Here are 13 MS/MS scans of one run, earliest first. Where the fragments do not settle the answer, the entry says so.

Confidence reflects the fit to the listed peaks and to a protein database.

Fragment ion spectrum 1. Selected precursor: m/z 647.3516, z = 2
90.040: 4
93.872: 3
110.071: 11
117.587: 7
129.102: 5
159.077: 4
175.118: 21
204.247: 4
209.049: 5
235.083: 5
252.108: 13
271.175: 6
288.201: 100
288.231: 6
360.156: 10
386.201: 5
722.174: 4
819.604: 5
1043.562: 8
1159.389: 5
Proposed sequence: KTLLYEEELR (confidence 0.60)
Matched peaks:
288.201: y2
175.118: y1
271.175: y2-NH3

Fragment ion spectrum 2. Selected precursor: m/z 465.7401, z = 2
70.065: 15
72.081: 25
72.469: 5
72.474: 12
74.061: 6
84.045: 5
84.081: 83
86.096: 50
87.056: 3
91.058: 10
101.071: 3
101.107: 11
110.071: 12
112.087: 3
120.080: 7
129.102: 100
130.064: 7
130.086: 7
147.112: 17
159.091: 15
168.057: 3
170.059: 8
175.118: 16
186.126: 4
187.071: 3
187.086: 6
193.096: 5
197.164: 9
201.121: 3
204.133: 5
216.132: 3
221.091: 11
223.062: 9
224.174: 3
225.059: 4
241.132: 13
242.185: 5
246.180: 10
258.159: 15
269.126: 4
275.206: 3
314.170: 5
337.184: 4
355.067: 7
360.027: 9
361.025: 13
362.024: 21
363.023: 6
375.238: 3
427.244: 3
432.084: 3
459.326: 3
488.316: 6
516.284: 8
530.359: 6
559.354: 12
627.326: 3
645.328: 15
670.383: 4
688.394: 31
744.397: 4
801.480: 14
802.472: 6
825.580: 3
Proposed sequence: WVEAVGNR (confidence 0.80)
Matched peaks:
72.081: imm V
175.118: y1
159.091: imm W
258.159: a2
645.328: y6
516.284: y5
84.045: imm E-H2O
314.170: y6-H2O++
744.397: y7
87.056: imm N
427.244: y4-H2O
112.087: imm R-NH3
627.326: y6-H2O

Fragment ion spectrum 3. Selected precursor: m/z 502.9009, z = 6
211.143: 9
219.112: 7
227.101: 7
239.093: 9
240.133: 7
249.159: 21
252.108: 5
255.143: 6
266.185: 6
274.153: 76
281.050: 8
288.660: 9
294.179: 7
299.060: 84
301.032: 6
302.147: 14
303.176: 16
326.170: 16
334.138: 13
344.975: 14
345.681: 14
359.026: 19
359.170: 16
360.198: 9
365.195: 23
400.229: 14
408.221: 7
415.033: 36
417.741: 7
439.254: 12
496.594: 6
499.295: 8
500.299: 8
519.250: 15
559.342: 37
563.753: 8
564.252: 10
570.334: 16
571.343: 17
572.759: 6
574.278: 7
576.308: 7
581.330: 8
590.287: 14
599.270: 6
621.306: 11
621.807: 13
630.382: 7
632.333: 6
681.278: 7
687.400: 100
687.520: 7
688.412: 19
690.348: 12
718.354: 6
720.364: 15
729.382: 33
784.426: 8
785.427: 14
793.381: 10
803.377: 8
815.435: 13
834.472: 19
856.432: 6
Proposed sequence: none found

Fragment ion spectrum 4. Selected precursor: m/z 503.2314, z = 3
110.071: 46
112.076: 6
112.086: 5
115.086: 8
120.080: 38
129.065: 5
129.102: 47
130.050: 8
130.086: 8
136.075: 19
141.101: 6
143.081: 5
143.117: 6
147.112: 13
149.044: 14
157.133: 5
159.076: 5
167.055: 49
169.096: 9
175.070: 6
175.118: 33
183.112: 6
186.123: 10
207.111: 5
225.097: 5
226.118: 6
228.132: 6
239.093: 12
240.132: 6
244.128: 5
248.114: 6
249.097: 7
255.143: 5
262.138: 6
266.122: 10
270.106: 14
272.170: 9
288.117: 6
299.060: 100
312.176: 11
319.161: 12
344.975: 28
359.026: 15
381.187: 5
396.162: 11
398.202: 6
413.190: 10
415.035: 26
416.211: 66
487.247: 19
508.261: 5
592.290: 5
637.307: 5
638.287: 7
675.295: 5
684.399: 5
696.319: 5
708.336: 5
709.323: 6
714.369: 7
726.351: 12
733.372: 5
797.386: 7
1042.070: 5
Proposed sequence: not identified

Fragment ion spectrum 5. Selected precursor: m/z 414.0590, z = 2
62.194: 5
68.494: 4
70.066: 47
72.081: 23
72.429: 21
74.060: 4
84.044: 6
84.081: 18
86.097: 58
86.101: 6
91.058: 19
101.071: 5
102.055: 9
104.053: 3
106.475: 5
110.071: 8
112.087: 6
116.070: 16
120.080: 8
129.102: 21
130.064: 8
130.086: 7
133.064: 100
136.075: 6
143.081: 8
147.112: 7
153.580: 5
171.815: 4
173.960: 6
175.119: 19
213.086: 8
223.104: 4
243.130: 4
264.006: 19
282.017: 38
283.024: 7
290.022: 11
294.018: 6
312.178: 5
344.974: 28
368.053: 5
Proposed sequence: unknown

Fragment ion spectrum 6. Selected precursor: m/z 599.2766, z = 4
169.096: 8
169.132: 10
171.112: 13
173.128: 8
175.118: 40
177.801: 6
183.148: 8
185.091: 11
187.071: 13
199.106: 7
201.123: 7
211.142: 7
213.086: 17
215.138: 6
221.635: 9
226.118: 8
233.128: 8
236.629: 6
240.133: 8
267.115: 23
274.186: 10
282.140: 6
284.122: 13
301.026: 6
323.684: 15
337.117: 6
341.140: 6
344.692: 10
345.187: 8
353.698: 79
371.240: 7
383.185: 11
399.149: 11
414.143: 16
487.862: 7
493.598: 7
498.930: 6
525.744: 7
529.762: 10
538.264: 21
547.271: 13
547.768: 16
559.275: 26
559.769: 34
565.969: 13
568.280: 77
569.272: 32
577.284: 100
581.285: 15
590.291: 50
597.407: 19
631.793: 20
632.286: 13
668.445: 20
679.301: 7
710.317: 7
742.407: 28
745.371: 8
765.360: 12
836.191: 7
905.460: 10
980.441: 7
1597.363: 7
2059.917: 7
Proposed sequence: unknown

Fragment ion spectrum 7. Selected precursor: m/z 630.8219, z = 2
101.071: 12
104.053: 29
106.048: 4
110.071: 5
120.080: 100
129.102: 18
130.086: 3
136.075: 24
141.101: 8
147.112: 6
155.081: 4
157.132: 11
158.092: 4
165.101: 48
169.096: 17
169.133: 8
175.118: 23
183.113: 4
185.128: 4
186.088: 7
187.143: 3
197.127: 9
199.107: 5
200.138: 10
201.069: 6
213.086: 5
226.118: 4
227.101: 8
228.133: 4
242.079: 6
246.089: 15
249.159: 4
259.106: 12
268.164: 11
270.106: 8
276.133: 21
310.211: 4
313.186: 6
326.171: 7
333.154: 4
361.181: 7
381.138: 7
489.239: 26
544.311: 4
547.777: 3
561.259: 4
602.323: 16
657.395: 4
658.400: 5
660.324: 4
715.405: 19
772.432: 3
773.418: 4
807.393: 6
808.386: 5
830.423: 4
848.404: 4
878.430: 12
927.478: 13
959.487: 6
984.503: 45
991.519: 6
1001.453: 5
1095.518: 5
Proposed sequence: unknown
Seems to contain ions of: FQGPDLLGAGER, charge 2, m/z 630.32; its peaks: y1 175.118, b2 276.133, b3 333.154, y3 361.181, y5 489.239, y6 602.323, y7 715.405

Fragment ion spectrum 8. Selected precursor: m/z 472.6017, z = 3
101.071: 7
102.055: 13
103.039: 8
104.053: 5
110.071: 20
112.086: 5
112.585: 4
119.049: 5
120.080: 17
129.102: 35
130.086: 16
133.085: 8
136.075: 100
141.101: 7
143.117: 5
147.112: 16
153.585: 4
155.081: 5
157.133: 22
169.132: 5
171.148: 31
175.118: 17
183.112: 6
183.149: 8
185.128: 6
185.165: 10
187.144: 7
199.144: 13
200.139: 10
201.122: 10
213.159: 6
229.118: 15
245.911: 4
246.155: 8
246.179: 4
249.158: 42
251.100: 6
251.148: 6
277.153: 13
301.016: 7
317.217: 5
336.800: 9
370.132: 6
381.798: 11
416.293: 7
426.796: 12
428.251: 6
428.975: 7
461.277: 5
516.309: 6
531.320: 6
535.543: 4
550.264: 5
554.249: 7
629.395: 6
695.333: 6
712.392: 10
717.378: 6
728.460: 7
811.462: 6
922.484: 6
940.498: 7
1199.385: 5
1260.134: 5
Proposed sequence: unidentified

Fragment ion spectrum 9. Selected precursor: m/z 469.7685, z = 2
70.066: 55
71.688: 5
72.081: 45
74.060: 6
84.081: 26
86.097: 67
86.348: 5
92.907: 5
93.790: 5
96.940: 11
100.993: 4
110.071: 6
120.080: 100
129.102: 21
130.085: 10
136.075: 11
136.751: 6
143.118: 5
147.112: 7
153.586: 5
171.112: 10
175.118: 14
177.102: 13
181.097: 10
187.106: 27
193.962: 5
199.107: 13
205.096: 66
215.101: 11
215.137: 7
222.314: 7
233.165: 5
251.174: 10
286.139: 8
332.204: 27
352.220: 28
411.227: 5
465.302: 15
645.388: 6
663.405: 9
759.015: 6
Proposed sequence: unknown

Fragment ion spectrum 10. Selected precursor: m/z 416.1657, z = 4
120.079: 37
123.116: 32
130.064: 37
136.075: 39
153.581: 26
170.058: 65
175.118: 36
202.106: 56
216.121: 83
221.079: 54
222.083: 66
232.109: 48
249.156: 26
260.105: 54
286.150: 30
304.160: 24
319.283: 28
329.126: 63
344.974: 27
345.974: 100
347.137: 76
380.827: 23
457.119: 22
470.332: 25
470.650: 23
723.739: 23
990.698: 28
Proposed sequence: no peptide assigned

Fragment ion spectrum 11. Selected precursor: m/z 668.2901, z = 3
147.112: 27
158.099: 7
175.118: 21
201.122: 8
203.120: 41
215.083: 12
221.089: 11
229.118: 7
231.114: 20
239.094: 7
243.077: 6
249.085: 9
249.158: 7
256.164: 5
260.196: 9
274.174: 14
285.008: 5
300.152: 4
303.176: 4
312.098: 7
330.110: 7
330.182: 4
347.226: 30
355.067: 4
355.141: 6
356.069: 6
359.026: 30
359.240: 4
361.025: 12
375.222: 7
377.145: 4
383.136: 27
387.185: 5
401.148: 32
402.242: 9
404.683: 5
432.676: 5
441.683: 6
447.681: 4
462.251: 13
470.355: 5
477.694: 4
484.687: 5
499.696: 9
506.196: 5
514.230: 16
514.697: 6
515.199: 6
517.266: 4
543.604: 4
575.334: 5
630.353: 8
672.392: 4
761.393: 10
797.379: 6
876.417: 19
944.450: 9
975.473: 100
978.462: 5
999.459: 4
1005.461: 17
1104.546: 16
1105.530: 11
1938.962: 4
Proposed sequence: not identified
Seems to contain ions of: MVVEDMLDVAGR, charge 2, m/z 667.82; its peaks: y1 175.118, b2 231.114, y3 303.176, b3 330.182, y6 630.353, y7 761.393, y9 1005.461

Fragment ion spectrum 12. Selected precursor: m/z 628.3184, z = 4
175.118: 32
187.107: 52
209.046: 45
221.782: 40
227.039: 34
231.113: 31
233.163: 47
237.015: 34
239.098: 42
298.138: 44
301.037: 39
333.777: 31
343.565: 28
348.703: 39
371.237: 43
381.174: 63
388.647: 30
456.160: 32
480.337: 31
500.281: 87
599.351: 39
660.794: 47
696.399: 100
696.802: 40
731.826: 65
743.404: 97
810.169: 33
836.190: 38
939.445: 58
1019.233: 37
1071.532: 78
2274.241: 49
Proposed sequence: no confident match

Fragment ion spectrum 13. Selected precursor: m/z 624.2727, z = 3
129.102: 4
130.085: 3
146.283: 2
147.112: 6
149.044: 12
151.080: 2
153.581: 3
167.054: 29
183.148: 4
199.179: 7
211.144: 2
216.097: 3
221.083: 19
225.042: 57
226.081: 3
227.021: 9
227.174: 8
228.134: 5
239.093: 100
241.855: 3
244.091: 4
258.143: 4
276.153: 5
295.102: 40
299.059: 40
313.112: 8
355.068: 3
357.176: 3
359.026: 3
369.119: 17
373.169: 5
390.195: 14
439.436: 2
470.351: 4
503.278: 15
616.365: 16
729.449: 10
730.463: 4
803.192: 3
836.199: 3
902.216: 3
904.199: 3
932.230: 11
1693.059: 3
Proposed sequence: unknown

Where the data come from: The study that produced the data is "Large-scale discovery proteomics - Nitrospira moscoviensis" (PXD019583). Species of origin: Nitrospira moscoviensis. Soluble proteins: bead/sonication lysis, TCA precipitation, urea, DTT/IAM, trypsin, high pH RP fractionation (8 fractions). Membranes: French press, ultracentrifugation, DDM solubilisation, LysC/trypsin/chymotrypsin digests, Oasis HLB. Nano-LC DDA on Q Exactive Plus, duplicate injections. Experimental condition: run type: fraction series; strain: M-1; genome: NZ_CP011801.1; material: cells; medium: NOB mineral salts medium with nitrite; setting: membrane bioreactor, steady state; extract: soluble protein fraction, high pH reversed-phase fractionated; fraction: high pH fraction 4. The peptides come from proteins digested with trypsin.